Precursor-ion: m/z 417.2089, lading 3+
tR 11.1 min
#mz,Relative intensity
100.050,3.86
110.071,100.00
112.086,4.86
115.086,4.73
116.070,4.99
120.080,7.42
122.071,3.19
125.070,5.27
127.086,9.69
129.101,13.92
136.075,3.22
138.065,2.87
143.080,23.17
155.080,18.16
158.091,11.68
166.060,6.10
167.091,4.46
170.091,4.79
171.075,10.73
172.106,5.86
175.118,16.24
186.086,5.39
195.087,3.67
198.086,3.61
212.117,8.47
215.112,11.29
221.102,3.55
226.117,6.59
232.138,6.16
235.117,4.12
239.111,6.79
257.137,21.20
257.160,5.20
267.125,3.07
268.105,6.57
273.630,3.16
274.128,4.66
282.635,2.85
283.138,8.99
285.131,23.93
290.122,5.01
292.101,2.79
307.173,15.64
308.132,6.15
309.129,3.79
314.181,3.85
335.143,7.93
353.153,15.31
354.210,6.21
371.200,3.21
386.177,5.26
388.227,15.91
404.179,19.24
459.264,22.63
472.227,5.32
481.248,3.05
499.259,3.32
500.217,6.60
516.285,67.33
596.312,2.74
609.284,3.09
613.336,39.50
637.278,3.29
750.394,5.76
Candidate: [Carbamidomethyl]-GTHFHPGAGVGR 70%
Neutral mass: 1248.605 Da
What each peak is: 110.071 [immonium H] | 112.086 [immonium R-NH3] | 120.080 [immonium F] | 127.086 [internal PG-CO] | 155.080 [internal PG] | 158.091 [y1-NH3] | 175.118 [y1] | 186.086 [internal GAG] | 198.086 [b2-H2O] | 215.112 [y2-NH3] | 221.102 [internal TH-H2O] | 226.117 [internal PGA] | 232.138 [y2] | 235.117 [internal HP] | 239.111 [internal TH] | 257.137 [internal HF-CO] | 283.138 [internal PGAG] | 285.131 [internal HF] | 307.173 [y7 2+] | 314.181 [y3-NH3] | 335.143 [b3-H2O] | 353.153 [b3] | 371.200 [y4-NH3] | 386.177 [internal THF] | 388.227 [y4] | 459.264 [y5] | 472.227 [a4] | 499.259 [y6-NH3] | 500.217 [b4] | 516.285 [y6] | 596.312 [y7-NH3] | 609.284 [a5] | 613.336 [y7] | 637.278 [b5] | 750.394 [y8]

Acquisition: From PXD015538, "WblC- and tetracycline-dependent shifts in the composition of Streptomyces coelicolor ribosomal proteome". Sample: Streptomyces coelicolor A3(2). Experimental condition: strain: A3(2); material: 70S ribosome fraction; genotype: wblC deletion mutant; treatment: tetracycline; dose: 0.25 µg/ml; time: 2 h. Peptides were generated by digestion with trypsin. The peptide ions were fragmented by HCD; the mass spectrometer was Q Exactive.